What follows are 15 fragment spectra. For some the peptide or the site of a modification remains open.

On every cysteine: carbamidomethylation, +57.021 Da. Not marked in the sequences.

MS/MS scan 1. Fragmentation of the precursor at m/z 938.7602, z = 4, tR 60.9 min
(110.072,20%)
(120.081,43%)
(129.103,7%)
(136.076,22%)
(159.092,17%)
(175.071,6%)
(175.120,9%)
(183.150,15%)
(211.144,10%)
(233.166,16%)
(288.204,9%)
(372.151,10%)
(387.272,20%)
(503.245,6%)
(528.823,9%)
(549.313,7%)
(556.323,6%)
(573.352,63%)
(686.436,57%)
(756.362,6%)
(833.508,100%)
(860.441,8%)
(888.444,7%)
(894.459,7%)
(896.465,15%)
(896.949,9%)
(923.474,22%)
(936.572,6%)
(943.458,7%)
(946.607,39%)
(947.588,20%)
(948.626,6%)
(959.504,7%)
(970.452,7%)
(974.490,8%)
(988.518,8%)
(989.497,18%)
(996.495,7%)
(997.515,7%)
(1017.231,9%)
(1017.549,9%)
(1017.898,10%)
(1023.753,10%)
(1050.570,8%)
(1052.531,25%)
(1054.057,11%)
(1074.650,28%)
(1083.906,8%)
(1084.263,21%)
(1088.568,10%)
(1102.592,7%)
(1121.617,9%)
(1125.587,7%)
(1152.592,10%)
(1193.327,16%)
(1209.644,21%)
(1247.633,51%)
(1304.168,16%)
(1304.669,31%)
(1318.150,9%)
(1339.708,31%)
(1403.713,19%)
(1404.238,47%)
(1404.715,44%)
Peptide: SSGSALTVWGTGNPRRQFIYSLDLAQLFIWVLR
P(correct): 0.90
Other contenders: n/a
Monoisotopic mass: 3750.9998 Da; Observed mass: 3751.012 Da
Ions assigned: 175.120 y1 | 288.204 y2 | 387.272 y3 | 573.352 y4 | 686.436 y5 | 833.508 y6 | 1074.650 y8 | 1017.231 y25+++ | 1083.906 y27+++ | 1121.617 y28+++ | 175.071 b2 | 503.245 b6 | 1247.633 b23++ | 1304.168 b24++ | 1339.708 b25++ | 1403.713 b26++ | 1193.327 b32+++ | 556.323 y4-NH3 | 372.151 b5-H2O | 943.458 b18-NH3++ | 120.081 F immonium | 136.076 Y immonium | 159.092 W immonium | 1304.669 b24++ M+1

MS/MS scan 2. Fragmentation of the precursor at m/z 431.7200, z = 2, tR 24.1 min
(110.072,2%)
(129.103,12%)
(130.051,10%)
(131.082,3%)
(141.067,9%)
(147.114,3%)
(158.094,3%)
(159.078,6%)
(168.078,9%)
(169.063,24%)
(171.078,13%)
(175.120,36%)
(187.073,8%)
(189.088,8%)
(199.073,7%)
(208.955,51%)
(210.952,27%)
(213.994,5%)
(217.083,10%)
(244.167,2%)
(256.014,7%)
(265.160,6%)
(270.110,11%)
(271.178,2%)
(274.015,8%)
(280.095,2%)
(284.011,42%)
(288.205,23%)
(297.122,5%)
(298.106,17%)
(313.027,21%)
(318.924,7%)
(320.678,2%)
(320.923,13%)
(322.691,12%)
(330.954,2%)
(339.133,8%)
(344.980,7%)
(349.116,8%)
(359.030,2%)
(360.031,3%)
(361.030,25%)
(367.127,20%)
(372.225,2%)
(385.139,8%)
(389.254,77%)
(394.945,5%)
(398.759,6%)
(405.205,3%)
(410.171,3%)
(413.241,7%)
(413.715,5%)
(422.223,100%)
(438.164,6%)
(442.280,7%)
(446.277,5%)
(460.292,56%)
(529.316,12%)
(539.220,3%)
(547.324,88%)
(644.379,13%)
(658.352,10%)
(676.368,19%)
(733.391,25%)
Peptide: Q(deam)GESATLR
P(correct): 0.99
Other contenders: n/a
Monoisotopic mass: 861.4192 Da; Observed mass: 861.425 Da
Ions assigned: 175.120 y1 | 288.205 y2 | 389.254 y3 | 460.292 y4 | 547.324 y5 | 676.368 y6 | 733.391 y7 | 187.073 b2 | 158.094 y1-NH3 | 271.178 y2-NH3 | 372.225 y3-NH3 | 442.280 y4-H2O | 529.316 y5-H2O | 265.160 y5-H2O++ | 658.352 y6-H2O | 169.063 b2-H2O | 298.106 b3-H2O | 385.139 b4-H2O | 159.078 a2 | 189.088 ES-CO internal | 199.073 ES-H2O internal | 217.083 ES internal

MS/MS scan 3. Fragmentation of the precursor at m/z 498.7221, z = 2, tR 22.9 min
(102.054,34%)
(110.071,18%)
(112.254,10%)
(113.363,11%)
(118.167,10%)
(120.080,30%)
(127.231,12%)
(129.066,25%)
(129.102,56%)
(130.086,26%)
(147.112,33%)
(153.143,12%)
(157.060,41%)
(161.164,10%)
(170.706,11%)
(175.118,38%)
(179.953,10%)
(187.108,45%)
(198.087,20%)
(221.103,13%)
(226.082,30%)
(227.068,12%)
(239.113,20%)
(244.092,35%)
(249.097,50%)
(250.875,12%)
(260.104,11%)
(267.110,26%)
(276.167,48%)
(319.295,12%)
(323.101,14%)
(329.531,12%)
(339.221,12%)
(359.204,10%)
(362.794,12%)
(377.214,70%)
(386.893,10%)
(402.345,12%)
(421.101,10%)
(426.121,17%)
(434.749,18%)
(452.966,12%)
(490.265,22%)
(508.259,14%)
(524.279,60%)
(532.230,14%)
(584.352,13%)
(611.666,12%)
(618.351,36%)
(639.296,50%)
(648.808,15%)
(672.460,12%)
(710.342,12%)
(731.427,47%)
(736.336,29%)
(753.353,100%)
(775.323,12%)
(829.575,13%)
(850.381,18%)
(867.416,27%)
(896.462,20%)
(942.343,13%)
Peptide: (ac)-SNNDFTTR
P(correct): 0.99
Other contenders: n/a
Monoisotopic mass: 995.4308 Da; Observed mass: 995.430 Da
Ions assigned: 175.118 y1 | 276.167 y2 | 377.214 y3 | 524.279 y4 | 753.353 y6 | 244.092 b2 | 359.204 y3-H2O | 226.082 b2-H2O | 227.068 b2-NH3 | 102.054 a1 | 120.080 F immonium

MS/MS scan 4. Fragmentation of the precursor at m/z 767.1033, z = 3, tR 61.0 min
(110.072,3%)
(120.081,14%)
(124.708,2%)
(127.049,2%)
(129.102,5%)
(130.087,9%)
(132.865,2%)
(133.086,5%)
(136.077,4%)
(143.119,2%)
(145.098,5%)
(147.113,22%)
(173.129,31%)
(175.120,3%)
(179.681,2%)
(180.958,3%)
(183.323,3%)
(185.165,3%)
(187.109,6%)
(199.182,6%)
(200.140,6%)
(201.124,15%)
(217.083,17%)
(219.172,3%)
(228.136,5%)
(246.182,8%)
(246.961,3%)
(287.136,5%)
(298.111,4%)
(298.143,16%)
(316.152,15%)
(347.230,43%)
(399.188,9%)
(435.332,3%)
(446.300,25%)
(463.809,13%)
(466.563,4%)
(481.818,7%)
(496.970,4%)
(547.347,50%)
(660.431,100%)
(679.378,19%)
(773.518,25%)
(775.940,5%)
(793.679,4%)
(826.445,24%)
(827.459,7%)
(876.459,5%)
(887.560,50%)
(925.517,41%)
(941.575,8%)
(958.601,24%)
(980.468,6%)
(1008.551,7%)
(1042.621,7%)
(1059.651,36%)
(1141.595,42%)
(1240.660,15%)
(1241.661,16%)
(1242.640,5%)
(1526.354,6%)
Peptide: SLIEHVFVTDVTANLITVTVK
P(correct): 0.99
Other contenders: n/a
Monoisotopic mass: 2298.2835 Da; Observed mass: 2298.288 Da
Ions assigned: 147.113 y1 | 246.182 y2 | 347.230 y3 | 446.300 y4 | 547.347 y5 | 660.431 y6 | 773.518 y7 | 887.560 y8 | 958.601 y9 | 1059.651 y10 | 201.124 b2 | 679.378 b6 | 826.445 b7 | 925.517 b8 | 1141.595 b10 | 1240.660 b11 | 129.102 y1-H2O | 130.087 y1-NH3 | 941.575 y9-NH3 | 1042.621 y10-NH3 | 1008.551 b9-H2O | 173.129 a2 | 200.140 NL-CO internal | 217.083 TD internal | 228.136 NL internal | 287.136 TAN internal | 298.143 VTD-H2O internal | 316.152 VTD internal | 110.072 H immonium | 120.081 F immonium | 1241.661 b11 M+1

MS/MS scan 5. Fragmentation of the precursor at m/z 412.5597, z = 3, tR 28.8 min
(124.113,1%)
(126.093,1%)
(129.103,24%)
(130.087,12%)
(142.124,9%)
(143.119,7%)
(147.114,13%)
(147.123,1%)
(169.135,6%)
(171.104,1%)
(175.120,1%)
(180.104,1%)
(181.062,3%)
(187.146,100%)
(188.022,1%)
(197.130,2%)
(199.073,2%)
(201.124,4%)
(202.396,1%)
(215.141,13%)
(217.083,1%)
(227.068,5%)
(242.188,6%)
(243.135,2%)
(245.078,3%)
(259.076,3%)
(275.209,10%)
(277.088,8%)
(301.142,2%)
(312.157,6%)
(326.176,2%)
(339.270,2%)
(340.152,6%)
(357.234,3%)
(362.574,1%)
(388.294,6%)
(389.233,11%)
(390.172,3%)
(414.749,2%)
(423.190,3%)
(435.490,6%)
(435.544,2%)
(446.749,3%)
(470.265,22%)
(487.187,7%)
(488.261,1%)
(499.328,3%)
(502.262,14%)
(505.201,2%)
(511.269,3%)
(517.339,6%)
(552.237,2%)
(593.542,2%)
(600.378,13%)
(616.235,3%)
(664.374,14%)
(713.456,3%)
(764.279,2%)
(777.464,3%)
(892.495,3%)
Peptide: TIEDIM(ox)ELKK
P(correct): 0.99
Other contenders: n/a
Monoisotopic mass: 1234.6479 Da; Observed mass: 1234.657 Da
Ions assigned: 147.114 y1 | 275.209 y2 | 388.294 y3 | 517.339 y4 | 664.374 y5 | 777.464 y6 | 389.233 y6++ | 892.495 y7 | 446.749 y7++ | 511.269 y8++ | 215.141 b2 | 129.103 y1-H2O | 130.087 y1-NH3 | 499.328 y4-H2O | 600.378 y5-CH4SO | 357.234 y6-CH4SO++ | 414.749 y7-CH4SO++ | 502.262 y8-H2O++ | 197.130 b2-H2O | 326.176 b3-H2O | 187.146 a2 | 217.083 ED-CO internal | 227.068 ED-H2O internal | 242.188 LK internal | 243.135 IE internal | 245.078 ED internal | 259.076 M(ox)E-H2O internal | 277.088 M(ox)E internal | 390.172 IM(ox)E internal | 505.201 EDIM(ox) internal

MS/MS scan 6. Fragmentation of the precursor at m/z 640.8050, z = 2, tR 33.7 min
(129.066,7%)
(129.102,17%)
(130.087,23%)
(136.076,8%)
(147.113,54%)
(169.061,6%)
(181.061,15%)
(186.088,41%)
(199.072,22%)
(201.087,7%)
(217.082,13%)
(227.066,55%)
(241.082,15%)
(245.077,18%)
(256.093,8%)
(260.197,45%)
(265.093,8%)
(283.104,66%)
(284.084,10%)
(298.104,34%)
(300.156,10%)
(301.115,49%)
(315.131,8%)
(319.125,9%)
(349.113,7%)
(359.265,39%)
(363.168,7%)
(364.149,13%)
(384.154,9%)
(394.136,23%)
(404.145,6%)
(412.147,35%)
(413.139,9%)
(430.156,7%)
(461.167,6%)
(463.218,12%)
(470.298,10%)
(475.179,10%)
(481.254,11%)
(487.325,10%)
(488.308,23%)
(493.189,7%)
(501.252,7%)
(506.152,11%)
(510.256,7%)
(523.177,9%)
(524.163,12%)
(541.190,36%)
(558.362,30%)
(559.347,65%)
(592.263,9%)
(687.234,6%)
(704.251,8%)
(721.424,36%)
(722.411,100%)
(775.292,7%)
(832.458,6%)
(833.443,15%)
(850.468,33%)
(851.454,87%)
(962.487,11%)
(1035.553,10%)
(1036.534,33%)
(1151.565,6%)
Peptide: EDGQEYAQ(deam)VIK
P(correct): 0.99
Other contenders: n/a
Monoisotopic mass: 1279.5932 Da; Observed mass: 1279.595 Da
Ions assigned: 147.113 y1 | 260.197 y2 | 359.265 y3 | 488.308 y4 | 559.347 y5 | 722.411 y6 | 851.454 y7 | 1036.534 y9 | 1151.565 y10 | 245.077 b2 | 430.156 b4 | 129.102 y1-H2O | 130.087 y1-NH3 | 470.298 y4-H2O | 833.443 y7-H2O | 962.487 y8-NH3 | 481.254 y8-H2O++ | 510.256 y9-NH3++ | 227.066 b2-H2O | 412.147 b4-H2O | 541.190 b5-H2O | 704.251 b6-H2O | 775.292 b7-H2O | 217.082 a2 | 186.088 GQ internal | 201.087 AQ(deam) internal | 300.156 AQ(deam)V internal | 301.115 DGQ internal | 315.131 GQE internal | 364.149 EYA internal | 463.218 YAQ(deam)V internal | 136.076 Y immonium

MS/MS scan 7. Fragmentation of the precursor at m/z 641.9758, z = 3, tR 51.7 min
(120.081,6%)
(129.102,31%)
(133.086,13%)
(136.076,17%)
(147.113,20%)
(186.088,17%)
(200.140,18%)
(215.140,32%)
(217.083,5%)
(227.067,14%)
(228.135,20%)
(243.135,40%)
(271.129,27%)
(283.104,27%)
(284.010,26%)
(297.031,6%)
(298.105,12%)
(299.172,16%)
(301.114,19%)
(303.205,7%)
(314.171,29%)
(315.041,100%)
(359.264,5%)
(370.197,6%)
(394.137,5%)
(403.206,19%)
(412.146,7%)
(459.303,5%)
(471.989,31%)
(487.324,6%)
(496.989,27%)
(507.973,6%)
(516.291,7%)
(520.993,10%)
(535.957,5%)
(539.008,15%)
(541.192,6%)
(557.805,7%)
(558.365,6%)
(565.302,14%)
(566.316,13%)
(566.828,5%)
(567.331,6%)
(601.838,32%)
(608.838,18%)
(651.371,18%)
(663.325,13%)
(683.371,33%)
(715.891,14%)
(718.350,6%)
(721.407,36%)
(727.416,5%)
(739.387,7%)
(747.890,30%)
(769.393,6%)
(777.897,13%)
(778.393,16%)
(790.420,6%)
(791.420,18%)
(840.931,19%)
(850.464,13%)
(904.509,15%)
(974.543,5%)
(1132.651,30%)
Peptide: EDGQEYAQVIKM(ox)LGNGR
P(correct): 0.90
Other contenders: n/a
Monoisotopic mass: 1922.9156 Da; Observed mass: 1922.906 Da
Ions assigned: 403.206 y4 | 516.291 y5 | 663.325 y6 | 791.420 y7 | 904.509 y8 | 566.316 y10++ | 601.838 y11++ | 683.371 y12++ | 747.890 y13++ | 557.805 y10-NH3++ | 651.371 y12-CH4SO++ | 715.891 y13-CH4SO++ | 739.387 y13-NH3++ | 227.067 b2-H2O | 412.146 b4-H2O | 541.192 b5-H2O | 217.083 a2 | 299.172 AQV internal | 301.114 DGQ internal | 136.076 Y immonium

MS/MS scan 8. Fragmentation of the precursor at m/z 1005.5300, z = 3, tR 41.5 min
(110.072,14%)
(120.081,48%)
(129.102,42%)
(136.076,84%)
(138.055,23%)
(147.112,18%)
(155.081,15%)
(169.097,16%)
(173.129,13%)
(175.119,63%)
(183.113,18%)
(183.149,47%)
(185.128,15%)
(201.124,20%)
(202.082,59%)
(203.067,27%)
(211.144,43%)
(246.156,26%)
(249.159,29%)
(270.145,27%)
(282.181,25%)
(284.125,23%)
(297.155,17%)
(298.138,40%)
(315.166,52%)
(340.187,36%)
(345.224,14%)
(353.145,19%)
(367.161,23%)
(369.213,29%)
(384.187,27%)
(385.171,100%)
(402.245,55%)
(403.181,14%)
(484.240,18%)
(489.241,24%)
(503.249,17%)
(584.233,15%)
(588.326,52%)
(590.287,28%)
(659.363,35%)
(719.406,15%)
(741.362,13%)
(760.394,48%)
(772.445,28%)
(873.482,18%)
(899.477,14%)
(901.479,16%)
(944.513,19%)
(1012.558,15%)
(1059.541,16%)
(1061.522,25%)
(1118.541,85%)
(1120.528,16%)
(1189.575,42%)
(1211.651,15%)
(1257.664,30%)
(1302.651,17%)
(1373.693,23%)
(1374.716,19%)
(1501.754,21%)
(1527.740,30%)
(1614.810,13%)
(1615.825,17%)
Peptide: NSISVPIASTSDKVLGAALAGCELAWGVAR isolated at M+1
P(correct): 0.90
Other contenders: n/a
Monoisotopic mass: 3012.5703 Da; Observed mass: 3013.568 Da (M+1 peak)
Ions assigned: 175.119 y1 | 246.156 y2 | 345.224 y3 | 402.245 y4 | 588.326 y5 | 659.363 y6 | 772.445 y7 | 1061.522 y9 | 1118.541 y10 | 1189.575 y11 | 1302.651 y12 | 1373.693 y13 | 1501.754 y15 | 202.082 b2 | 315.166 b3 | 297.155 b3-H2O | 298.138 b3-NH3 | 384.187 b4-H2O | 385.171 b4-NH3 | 484.240 b5-NH3 | 173.129 SI-CO internal | 183.113 SI-H2O internal | 183.149 PI-CO internal | 185.128 IA internal | 201.124 SI internal | 203.067 SD internal | 211.144 PI internal | 282.181 PIA internal | 369.213 PIAS internal

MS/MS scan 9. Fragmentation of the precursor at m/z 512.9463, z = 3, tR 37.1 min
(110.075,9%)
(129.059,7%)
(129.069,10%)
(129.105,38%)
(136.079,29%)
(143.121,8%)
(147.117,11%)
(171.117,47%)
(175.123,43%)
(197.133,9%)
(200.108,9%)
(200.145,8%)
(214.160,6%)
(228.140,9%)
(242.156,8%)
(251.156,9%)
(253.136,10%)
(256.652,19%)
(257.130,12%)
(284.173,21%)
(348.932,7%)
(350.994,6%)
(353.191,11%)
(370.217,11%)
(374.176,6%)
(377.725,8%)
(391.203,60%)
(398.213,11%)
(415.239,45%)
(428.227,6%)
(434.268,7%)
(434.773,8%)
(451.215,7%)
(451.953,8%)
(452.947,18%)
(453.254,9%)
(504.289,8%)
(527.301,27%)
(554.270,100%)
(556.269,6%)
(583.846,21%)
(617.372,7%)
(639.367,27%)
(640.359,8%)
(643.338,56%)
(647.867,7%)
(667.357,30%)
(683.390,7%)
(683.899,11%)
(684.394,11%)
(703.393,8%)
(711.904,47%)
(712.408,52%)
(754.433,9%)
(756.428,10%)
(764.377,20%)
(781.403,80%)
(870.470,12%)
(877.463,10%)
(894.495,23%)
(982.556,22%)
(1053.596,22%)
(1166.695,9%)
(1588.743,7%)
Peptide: LGAQLADLHLDNKK isolated at M+1
P(correct): 0.65
Other contenders: LGAQ(deam)LADLHLDNKK (prob. 0.25)
Observed mass: 1535.817 Da (M+1 peak)
Ions assigned (first sequence): 617.372 y5 | 754.433 y6 | 647.867 y11++ | 683.390 y12++

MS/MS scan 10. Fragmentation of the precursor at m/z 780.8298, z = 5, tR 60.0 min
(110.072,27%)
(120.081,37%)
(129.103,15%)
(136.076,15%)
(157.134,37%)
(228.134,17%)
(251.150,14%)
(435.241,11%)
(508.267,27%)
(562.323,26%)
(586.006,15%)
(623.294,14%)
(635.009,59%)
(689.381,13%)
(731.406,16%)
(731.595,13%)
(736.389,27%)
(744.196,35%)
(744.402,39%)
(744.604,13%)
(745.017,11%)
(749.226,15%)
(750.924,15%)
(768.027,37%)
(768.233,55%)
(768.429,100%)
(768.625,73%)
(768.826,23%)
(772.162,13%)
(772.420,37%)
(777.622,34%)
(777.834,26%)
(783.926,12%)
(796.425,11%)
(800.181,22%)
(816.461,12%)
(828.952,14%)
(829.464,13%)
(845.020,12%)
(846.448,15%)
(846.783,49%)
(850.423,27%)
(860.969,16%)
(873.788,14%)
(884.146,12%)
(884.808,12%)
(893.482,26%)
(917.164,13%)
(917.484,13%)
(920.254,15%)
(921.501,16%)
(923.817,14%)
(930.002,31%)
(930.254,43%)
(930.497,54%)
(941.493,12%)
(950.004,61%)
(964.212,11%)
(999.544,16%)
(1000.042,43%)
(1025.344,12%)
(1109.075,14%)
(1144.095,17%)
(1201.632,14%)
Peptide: ALFEKVQPTHVIHLAAM(ox)VGGLFRNIKYNLDFWR
P(correct): 0.90
Other contenders: n/a
Monoisotopic mass: 3899.0821 Da; Observed mass: 3899.113 Da
Ions assigned: 508.267 y3 | 623.294 y4 | 736.389 y5 | 850.423 y6 | 921.501 y14++ | 950.004 y15++ | 999.544 y16++ | 1144.095 y19++ | 846.448 y21+++ | 884.146 y22+++ | 917.164 y23+++ | 816.461 b7 | 750.924 b13++ | 562.323 b15+++ | 586.006 b16+++ | 635.009 b17+++ | 941.493 y15-NH3++ | 157.134 a2 | 768.027 p-CH4SO^5 | 228.134 GGL internal | 110.072 H immonium | 120.081 F immonium | 136.076 Y immonium | 768.233 p-CH4SO^5 M+1 | 768.429 p-CH4SO^5 M+2 | 768.625 p-CH4SO^5 M+3

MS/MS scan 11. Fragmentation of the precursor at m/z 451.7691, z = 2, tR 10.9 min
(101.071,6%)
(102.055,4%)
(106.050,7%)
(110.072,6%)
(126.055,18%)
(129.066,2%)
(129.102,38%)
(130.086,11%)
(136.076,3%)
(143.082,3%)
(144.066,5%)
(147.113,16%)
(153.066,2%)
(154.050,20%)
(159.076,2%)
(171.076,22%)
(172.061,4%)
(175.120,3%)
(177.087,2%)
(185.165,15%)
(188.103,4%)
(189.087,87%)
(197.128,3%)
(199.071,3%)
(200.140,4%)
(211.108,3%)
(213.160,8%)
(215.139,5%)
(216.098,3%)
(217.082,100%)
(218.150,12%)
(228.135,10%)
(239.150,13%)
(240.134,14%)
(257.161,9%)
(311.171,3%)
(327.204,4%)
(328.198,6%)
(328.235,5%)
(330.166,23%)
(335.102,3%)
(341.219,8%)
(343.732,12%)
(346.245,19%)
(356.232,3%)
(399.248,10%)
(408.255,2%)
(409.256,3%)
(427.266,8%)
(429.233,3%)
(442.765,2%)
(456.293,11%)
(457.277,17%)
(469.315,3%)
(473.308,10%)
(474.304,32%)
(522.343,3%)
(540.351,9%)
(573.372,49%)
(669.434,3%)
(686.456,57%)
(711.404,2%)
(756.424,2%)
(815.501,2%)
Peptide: SELVQKAK
P(correct): 0.99
Other contenders: n/a
Monoisotopic mass: 901.5233 Da; Observed mass: 901.524 Da
Ions assigned: 147.113 y1 | 218.150 y2 | 346.245 y3 | 474.304 y4 | 573.372 y5 | 686.456 y6 | 343.732 y6++ | 815.501 y7 | 408.255 y7++ | 217.082 b2 | 330.166 b3 | 429.233 b4 | 756.424 b7 | 129.102 y1-H2O | 130.086 y1-NH3 | 200.140 y2-H2O | 328.235 y3-H2O | 456.293 y4-H2O | 457.277 y4-NH3 | 669.434 y6-NH3 | 399.248 y7-H2O++ | 199.071 b2-H2O | 189.087 a2 | 442.765 p-H2O++ | 185.165 LV-CO internal | 213.160 LV internal | 228.135 VQ internal | 257.161 QK internal | 328.198 QKA internal | 341.219 LVQ internal | 356.232 VQK internal | 427.266 VQKA internal | 469.315 LVQK internal | 101.071 Q immonium | 102.055 E immonium

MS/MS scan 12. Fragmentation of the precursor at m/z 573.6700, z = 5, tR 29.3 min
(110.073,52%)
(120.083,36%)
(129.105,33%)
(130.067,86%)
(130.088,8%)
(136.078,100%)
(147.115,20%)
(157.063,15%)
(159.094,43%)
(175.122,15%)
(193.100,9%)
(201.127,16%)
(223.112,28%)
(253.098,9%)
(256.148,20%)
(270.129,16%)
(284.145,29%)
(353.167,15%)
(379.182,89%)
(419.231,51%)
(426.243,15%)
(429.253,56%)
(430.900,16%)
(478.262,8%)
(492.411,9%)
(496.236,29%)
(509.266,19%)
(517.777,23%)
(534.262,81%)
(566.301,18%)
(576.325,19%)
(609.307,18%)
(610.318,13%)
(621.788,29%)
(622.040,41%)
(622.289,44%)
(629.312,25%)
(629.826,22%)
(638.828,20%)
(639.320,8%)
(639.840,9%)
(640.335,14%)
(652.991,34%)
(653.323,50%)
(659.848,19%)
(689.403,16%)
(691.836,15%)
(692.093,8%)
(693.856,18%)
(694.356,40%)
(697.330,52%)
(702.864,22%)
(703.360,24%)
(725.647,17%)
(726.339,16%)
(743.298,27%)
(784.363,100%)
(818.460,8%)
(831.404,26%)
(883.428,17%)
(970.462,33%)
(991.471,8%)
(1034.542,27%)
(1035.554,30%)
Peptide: (ac)-MAKEWGYASHNGPDHWHELFPNAK
P(correct): 0.90
Other contenders: n/a
Monoisotopic mass: 2863.2925 Da; Observed mass: 2863.314 Da
Ions assigned: 147.115 y1 | 429.253 y4 | 576.325 y5 | 689.403 y6 | 818.460 y7 | 478.262 y8++ | 639.840 y10++ | 697.330 y11++ | 831.404 y14++ | 629.312 y16+++ | 652.991 y17+++ | 726.339 y19+++ | 129.105 y1-H2O | 130.088 y1-NH3 | 201.127 y2-NH3 | 970.462 y17-NH3++ | 110.073 H immonium | 120.083 F immonium | 136.078 Y immonium | 159.094 W immonium | 653.323 y17+++ M+1

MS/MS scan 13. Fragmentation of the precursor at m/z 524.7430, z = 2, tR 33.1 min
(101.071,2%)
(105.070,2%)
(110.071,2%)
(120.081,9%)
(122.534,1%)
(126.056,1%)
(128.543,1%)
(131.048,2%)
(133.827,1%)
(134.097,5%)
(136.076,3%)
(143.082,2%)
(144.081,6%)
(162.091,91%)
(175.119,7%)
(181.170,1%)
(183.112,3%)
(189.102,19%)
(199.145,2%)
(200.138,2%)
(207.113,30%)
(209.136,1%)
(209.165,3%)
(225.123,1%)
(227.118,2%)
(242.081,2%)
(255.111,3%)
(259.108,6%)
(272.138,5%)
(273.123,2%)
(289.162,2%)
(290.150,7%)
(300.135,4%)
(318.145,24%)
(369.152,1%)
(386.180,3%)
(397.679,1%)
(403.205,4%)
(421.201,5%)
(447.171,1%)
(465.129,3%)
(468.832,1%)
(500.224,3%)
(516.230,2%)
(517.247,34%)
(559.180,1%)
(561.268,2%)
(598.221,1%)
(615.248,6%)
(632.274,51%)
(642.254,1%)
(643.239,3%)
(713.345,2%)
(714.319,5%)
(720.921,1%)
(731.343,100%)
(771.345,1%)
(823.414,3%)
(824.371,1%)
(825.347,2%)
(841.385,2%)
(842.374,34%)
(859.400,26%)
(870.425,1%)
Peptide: (ac)-FQVDNNNR
P(correct): 0.99
Other contenders: n/a
Monoisotopic mass: 1047.4734 Da; Observed mass: 1047.471 Da
Ions assigned: 175.119 y1 | 289.162 y2 | 403.205 y3 | 517.247 y4 | 632.274 y5 | 731.343 y6 | 859.400 y7 | 318.145 b2 | 272.138 y2-NH3 | 386.180 y3-NH3 | 500.224 y4-NH3 | 615.248 y5-NH3 | 714.319 y6-NH3 | 841.385 y7-H2O | 842.374 y7-NH3 | 421.201 y7-H2O++ | 300.135 b2-H2O | 162.091 a1 | 290.150 a2 | 516.230 p-NH3++ | 101.071 Q immonium | 120.081 F immonium

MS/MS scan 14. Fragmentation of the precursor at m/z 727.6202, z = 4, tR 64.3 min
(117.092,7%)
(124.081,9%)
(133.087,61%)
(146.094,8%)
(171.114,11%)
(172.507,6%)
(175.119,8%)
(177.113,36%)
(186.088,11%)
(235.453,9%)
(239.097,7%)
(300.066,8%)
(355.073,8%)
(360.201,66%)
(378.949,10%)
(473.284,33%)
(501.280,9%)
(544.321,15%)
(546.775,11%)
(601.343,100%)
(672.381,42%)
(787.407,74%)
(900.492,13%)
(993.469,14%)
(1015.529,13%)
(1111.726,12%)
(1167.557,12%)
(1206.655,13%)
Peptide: VAEFFQGVDVIVNASSVEDIDAGAIGQR isolated at M+1
P(correct): 0.80
Other contenders: VAEFFQGVDVIVN(deam)ASSVEDIDAGAIGQR (prob. 0.05)
Observed mass: 2906.452 Da (M+1 peak)
Ions assigned (first sequence): 175.119 y1 | 360.201 y3 | 473.284 y4 | 544.321 y5 | 601.343 y6 | 672.381 y7 | 787.407 y8 | 900.492 y9 | 171.114 b2 | 993.469 b9 | 186.088 QG internal

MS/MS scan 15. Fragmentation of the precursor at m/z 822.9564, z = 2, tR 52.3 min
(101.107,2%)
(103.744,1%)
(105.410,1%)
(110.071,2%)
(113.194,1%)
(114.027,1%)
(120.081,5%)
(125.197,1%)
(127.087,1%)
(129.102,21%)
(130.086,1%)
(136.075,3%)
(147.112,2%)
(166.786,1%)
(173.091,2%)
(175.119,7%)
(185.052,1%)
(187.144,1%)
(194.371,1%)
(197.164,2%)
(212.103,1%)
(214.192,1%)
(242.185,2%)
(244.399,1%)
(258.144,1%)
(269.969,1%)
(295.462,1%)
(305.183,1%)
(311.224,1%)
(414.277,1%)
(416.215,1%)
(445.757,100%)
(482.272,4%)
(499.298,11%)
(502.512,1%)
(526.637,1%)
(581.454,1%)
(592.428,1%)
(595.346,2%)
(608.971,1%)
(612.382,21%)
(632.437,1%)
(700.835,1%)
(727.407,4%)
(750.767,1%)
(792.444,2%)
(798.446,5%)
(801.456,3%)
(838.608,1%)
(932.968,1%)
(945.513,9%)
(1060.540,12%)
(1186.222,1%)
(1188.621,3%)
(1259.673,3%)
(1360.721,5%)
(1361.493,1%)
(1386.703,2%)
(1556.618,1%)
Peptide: (carb)-KLTAKDFADIPNLR
P(correct): 0.99
Other contenders: n/a
Monoisotopic mass: 1643.8995 Da; Observed mass: 1643.898 Da
Ions assigned: 175.119 y1 | 499.298 y4 | 612.382 y5 | 727.407 y6 | 798.446 y7 | 945.513 y8 | 1060.540 y9 | 1259.673 y11 | 1360.721 y12 | 482.272 y4-NH3 | 416.215 TAKD internal | 101.107 K immonium | 120.081 F immonium

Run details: Sample: Homo sapiens. Digestion of the proteins employed trypsin. Spectra were acquired by HCD fragmentation.